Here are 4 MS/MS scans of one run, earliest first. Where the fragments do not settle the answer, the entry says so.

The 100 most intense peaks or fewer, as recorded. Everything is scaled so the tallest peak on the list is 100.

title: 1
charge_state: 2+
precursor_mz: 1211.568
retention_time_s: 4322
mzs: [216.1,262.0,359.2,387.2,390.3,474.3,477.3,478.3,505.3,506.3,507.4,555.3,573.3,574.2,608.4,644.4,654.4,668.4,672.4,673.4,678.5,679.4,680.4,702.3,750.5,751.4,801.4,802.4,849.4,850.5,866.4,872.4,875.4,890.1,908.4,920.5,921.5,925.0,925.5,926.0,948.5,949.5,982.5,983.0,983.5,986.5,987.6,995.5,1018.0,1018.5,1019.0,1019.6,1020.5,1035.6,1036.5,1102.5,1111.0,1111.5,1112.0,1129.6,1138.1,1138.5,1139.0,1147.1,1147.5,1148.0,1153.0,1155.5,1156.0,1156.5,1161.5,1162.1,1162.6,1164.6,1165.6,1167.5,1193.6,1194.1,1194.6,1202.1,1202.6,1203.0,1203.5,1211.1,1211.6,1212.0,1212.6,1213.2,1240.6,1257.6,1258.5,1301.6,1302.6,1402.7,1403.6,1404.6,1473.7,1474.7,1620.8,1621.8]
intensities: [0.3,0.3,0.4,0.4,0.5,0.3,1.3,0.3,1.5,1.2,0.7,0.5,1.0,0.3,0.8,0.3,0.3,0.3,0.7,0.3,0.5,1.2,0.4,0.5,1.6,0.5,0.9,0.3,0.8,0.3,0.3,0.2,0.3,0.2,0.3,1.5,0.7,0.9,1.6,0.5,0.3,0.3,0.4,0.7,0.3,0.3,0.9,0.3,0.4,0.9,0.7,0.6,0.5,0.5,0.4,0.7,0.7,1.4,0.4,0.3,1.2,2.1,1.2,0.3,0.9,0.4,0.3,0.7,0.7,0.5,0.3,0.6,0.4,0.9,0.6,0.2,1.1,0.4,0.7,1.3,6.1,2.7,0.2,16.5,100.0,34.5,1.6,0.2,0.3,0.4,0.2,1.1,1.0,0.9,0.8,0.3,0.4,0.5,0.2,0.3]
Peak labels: 262.0 is y(2) +DK, 390.3 is y(3) +K, 477.3 is y(4) +S, 608.4 is y(5) +M, 679.4 is y(6) +A, 750.5 is y(7) +A, 849.4 is y(8) +V, 920.5 is y(9) +A, 1035.6 is y(10) +D, 1164.6 is y(11) +E, 1301.6 is y(12) +H, 1402.7 is y(13) +T, 1473.7 is y(14) +A, 1620.8 is y(15) +F, 875.4 is y(16)++ +E, 925.0 is y(17)++ +V, 982.5 is y(18)++ +D, 1018.0 is y(19)++ +A, 1111.0 is y(21)++ +GE, 1161.5 is y(22)++ +T, 387.2 is b(4), 573.3 is b(6) +AD, 672.4 is b(7) +V, 801.4 is b(8) +E, 948.5 is b(9) +F, 1257.6 is b(12) +ATH, 1138.1 is b(22)++, 555.3 is b(6)-H2O, 654.4 is b(7)-H2O, 1102.5 is b(11)-H2O, 359.2 is a(4), 644.4 is a(7), 1202.1 is p-H2O++, 1203.0 is p-NH3++, 478.3 is y(4) isotope, 574.2 is b(6) isotope, 673.4 is b(7) isotope, 680.4 is y(6) isotope, 751.4 is y(7) isotope, 802.4 is b(8) isotope, 850.5 is y(8) isotope, 921.5 is y(9) isotope, 1036.5 is y(10) isotope, 1165.6 is y(11) isotope, 1258.5 is b(12) isotope, 1302.6 is y(12) isotope, 1403.6 is y(13) isotope
Best match: VTGEADVEFATHEDAVAAMSKDK as its M+1 isotope
Posterior probability: 0.95
Close rivals: none found
Share of listed intensity explained: 15%
Bond coverage: 21 of 22
Protein's organism: Homo sapiens
Stretches of unproven order: G3-E4

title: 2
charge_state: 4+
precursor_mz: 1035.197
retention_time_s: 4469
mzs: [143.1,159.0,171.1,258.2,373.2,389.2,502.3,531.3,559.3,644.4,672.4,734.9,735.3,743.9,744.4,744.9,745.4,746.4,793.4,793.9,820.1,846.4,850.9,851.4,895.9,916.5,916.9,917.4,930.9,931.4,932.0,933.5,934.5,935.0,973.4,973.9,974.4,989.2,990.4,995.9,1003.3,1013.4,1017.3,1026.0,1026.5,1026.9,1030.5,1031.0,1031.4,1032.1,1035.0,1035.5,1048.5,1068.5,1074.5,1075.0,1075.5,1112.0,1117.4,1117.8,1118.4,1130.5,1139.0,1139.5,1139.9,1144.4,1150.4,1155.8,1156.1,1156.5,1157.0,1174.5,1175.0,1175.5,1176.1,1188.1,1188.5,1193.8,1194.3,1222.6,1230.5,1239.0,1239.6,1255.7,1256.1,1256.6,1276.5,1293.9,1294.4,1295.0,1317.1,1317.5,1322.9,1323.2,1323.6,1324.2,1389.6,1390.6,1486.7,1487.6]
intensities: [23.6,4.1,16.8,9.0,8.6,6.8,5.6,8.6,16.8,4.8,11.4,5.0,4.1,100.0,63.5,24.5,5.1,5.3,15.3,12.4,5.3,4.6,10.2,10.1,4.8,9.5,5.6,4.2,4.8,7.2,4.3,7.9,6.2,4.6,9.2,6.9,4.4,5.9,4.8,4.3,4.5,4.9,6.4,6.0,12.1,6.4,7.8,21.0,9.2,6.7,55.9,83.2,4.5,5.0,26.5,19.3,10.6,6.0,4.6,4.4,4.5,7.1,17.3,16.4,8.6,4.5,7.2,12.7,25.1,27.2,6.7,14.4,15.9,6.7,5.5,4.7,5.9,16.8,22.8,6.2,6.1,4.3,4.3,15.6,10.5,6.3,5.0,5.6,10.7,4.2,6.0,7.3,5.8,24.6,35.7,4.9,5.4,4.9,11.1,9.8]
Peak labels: 846.4 is y(8), 933.5 is y(9) +S, 1048.5 is y(10) +D, 1389.6 is y(13) +PED, 1486.7 is y(14) +P, 743.9 is y(14)++, 793.4 is y(15)++ +V, 850.9 is y(16)++ +D, 973.4 is y(18)++ +NM, 1031.0 is y(19)++ +D, 1139.0 is y(21)++ +ES, 1175.0 is y(22)++ +A, 1156.1 is y(32)+++, 1193.8 is y(33)+++ +I, 1255.7 is y(34)+++ +W, 1323.2 is y(36)+++ +SD, 171.1 is b(2) +AV, 258.2 is b(3) +S, 373.2 is b(4) +D, 559.3 is b(5) +W, 672.4 is b(6) +I, 1276.5 is b(23)++, 1026.5 is b(9)-H2O, 1156.5 is b(10)-NH3, 143.1 is a(2), 531.3 is a(5), 916.5 is b(8) or y(9)-NH3, 1074.5 is y(20)++ or y(30)+++, 159.0 is imm W, 1390.6 is y(13) isotope
Best match: AVSDWIDEQEKGSSEQAESDNMDVPPEDDSKEGAGEQK as its M+1 isotope
Posterior probability: 0.75
Close rivals: AVSDWIDEQEKGSSEQ[Deamidated]AESDNMDVPPEDDSKEGAGEQK 0.10
Deamidation and a 13C precursor both add about 1 Da.
Protein's organism: Homo sapiens

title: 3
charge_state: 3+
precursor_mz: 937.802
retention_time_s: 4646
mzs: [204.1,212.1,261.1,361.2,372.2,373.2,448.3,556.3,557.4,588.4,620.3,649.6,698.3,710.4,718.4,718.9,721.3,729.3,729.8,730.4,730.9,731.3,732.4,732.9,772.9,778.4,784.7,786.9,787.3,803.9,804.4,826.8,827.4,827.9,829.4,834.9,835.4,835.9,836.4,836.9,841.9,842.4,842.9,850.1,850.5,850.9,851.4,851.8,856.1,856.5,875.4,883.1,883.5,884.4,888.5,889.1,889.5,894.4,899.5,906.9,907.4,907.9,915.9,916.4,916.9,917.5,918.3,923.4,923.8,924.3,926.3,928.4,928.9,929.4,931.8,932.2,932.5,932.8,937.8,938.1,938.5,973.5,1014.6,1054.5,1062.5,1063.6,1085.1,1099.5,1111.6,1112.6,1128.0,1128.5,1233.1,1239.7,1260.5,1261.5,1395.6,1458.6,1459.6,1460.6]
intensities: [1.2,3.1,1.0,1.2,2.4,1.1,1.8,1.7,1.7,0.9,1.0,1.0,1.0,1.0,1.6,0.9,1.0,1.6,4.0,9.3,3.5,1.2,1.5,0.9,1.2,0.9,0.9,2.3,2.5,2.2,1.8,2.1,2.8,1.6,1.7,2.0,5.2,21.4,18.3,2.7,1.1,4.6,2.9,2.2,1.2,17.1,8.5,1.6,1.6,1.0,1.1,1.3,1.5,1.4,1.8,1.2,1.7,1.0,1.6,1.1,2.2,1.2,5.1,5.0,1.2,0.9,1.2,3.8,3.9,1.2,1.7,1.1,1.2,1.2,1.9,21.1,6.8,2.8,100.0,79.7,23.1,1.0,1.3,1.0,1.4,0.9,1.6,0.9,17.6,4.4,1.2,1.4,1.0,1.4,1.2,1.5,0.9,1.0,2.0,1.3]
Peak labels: no assignments
Best match: unknown

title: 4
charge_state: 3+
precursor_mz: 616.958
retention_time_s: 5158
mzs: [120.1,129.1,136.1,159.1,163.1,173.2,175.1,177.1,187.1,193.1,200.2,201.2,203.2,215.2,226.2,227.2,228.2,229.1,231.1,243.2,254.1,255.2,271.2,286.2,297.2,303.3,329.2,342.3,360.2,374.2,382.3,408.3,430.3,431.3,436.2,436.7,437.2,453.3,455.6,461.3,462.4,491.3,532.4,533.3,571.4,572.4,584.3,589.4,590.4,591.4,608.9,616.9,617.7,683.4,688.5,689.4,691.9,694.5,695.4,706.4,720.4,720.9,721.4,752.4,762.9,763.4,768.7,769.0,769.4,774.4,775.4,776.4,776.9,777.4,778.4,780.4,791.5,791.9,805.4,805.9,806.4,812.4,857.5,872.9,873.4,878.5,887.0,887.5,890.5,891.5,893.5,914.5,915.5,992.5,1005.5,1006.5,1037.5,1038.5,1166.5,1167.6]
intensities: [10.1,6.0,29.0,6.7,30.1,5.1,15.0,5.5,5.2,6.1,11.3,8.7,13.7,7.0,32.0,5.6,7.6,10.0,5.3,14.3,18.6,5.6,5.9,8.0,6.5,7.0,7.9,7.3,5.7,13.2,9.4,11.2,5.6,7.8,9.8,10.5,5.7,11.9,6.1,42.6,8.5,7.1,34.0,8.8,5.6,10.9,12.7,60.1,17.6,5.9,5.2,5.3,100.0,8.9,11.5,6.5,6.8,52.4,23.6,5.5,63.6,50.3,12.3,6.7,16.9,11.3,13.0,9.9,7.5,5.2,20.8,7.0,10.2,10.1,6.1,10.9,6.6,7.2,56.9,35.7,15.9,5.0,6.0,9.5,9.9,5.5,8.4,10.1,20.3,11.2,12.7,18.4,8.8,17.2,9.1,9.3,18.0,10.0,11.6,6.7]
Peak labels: 175.1 is y(1) +R, 303.3 is y(2) +Q, 374.2 is y(3) +A, 461.3 is y(4) +S, 589.4 is y(5) +Q, 688.5 is y(6) +V, 775.4 is y(7) +S, 890.5 is y(8) +D, 1037.5 is y(9) +F, 1166.5 is y(10) +E, 271.2 is b(3) +NGV, 136.1 is b(3)++, 382.3 is b(4) +Q[Ammonia-loss], 453.3 is b(5) +A, 683.4 is b(7) +MV, 812.4 is b(8) +E, 286.2 is y(2)-NH3, 254.1 is b(3)-NH3, 436.2 is b(5)-NH3, 243.2 is a(3), 572.4 is b(11)-H2O++ or y(5)-NH3, 120.1 is imm F, 462.4 is y(4) isotope, 590.4 is y(5) isotope, 689.4 is y(6) isotope, 776.4 is y(7) isotope, 891.5 is y(8) isotope, 1038.5 is y(9) isotope, 1167.6 is y(10) isotope
Best match: NGVQ[Ammonia-loss]AMVEFDSVQSAQR
Posterior probability: 0.60
Close rivals: N[Ammonia-loss]GVQAMVEFDSVQSAQR 0.15
The doubt is over which residue is modified.

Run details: Taxon: Homo sapiens. The peptides result from digestion with trypsin. MS instrument: Orbitrap Fusion Lumos | fragmentation: HCD. MS2 resolution: low (0.5 m/z tolerance).